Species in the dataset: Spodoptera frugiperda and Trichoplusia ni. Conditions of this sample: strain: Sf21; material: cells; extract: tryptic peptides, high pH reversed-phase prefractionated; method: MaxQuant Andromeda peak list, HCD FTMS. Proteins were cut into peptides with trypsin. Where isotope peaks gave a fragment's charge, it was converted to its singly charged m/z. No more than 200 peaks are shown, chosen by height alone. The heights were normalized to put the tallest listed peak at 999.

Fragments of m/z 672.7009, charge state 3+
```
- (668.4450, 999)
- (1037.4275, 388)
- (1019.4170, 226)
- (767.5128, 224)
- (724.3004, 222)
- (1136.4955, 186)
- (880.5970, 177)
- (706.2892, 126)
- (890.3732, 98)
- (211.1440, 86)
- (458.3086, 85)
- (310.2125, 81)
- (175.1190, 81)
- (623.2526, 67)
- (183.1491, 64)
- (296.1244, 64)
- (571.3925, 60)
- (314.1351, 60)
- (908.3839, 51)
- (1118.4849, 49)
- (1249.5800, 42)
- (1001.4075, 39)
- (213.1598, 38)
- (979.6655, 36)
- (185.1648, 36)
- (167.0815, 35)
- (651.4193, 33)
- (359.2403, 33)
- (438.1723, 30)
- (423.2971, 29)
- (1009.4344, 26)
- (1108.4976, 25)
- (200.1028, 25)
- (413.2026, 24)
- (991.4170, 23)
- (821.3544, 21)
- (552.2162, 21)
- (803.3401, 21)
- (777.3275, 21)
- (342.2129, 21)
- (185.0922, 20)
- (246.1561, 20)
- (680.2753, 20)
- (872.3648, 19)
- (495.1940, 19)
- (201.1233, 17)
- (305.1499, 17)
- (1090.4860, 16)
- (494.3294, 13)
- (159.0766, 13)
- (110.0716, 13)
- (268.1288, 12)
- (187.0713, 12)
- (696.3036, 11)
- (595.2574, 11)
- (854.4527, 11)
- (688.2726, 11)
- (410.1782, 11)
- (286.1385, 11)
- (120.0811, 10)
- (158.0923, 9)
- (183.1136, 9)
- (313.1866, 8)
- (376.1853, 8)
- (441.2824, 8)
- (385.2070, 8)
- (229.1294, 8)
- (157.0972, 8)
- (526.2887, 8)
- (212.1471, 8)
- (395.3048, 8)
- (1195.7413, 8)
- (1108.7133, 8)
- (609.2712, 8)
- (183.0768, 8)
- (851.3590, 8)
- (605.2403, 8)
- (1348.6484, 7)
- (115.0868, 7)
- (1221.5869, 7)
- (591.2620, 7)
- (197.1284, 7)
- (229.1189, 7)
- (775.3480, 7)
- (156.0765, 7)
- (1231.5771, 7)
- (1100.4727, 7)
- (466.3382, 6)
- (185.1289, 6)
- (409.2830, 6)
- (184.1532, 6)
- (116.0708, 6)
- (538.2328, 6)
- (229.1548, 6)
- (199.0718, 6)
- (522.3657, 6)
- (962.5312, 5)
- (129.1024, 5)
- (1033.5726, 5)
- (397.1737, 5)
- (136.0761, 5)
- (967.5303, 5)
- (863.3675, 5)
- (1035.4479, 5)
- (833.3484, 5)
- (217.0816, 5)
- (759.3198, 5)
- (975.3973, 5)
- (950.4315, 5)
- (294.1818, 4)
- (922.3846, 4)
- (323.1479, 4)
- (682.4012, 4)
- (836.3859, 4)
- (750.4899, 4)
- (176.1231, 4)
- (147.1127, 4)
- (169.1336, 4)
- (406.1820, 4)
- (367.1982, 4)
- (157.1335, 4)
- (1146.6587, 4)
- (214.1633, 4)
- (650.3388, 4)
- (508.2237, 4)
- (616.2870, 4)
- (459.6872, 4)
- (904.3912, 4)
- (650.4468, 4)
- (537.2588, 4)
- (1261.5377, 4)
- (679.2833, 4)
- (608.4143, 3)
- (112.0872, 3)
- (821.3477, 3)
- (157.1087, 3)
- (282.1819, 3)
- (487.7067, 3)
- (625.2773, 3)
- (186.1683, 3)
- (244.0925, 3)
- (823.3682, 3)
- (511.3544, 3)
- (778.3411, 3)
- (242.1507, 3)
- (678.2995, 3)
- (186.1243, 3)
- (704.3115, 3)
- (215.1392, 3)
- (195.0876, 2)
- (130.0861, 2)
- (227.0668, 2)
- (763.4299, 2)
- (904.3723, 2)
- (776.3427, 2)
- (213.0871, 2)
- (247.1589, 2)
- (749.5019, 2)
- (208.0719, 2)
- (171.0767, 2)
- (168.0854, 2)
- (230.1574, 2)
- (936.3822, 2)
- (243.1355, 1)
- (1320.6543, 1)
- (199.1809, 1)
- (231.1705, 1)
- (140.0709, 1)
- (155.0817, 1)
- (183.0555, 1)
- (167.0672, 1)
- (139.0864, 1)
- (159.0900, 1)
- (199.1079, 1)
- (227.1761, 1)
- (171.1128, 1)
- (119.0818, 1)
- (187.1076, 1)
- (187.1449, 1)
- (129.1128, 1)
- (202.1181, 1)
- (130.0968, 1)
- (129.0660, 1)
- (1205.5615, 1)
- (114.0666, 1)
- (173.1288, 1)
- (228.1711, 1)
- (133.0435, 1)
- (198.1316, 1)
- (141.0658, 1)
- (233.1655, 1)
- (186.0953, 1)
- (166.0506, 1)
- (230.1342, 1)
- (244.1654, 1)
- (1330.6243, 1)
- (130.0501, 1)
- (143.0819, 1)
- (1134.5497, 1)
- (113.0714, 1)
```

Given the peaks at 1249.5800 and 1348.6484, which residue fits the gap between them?
Here the gap is 99.0684, a match for valine (V) with its residue mass of 99.0684.

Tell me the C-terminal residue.
Arginine, R.

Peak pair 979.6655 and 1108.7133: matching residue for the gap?
Observed difference: 129.0478. Matching residue: glutamate (E). Residue mass: 129.0426.

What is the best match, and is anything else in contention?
{"DAGGHGGATPSEVLVPLVLAR": 0.99}

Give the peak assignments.
- y1, 175.12
- y2, 246.16
- y3, 359.24
- y4, 458.31
- y5, 571.39
- y6, 668.45
- y7, 767.51
- y8, 880.60
- y9, 979.67
- y10, 1108.71
- y11, 1195.74
- b2, 187.07
- b3, 244.09
- b5, 438.17
- b6, 495.19
- b7, 552.22
- b8, 623.25
- b9, 724.30
- b10, 821.35
- b11, 908.38
- b12, 1037.43
- b13, 1136.50
- b14, 1249.58
- b15, 1348.65
- y1-H2O, 157.11
- y1-NH3, 158.09
- y2-NH3, 229.13
- y3-NH3, 342.21
- y4-NH3, 441.28
- y6-NH3, 651.42
- y7-NH3, 750.49
- b8-H2O, 605.24
- b9-H2O, 706.29
- b10-H2O, 803.34
- b11-H2O, 890.37
- b12-H2O, 1019.42
- b13-H2O, 1118.48
- b14-H2O, 1231.58
- b14-H2O^2+, 616.29
- a2, 159.08
- a5, 410.18
- a8, 595.26
- a9, 696.30
- a12, 1009.43
- a13, 1108.50
- a14, 1221.59
- a15, 1320.65
- int(AG), 129.07
- int(PS-CO), 157.10
- int(LA-CO), 157.13
- int(PS-H2O), 167.08
- int(VP-CO), 169.13
- int(TP-CO), 171.11
- int(PL-CO), 183.15
- int(PS), 185.09
- int(LA), 185.13
- int(VL-CO), 185.16
- int(GH), 195.09
- int(VP), 197.13
- int(SE-H2O), 199.07
- int(TP), 199.11
- int(EV-CO), 201.12
- int(PL), 211.14
- int(VL), 213.16
- int(SE), 217.08
- int(EV), 229.12
- int(TPS-H2O), 268.13
- int(TPS), 286.14
- int(PSE-H2O), 296.12
- int(LVP), 310.21
- int(PSE), 314.14
- int(AGGH), 323.15
- int(VLVP), 409.28
- int(PSEV), 413.20
- int(LVPL), 423.30
- int(PSEVL), 526.29
- imm H, 110.07
- imm R-NH3, 112.09
- imm R, 129.11
- int(PS-H2O) isotope, 168.09
- y1 isotope, 176.12
- int(PL-CO) isotope, 184.15
- int(PS) isotope, 186.10
- int(VL-CO) isotope, 186.17
- int(VP) isotope, 198.13
- int(PL) isotope, 212.15
- int(VL) isotope, 214.16
- y2-NH3 isotope, 230.13
- y2 isotope, 247.16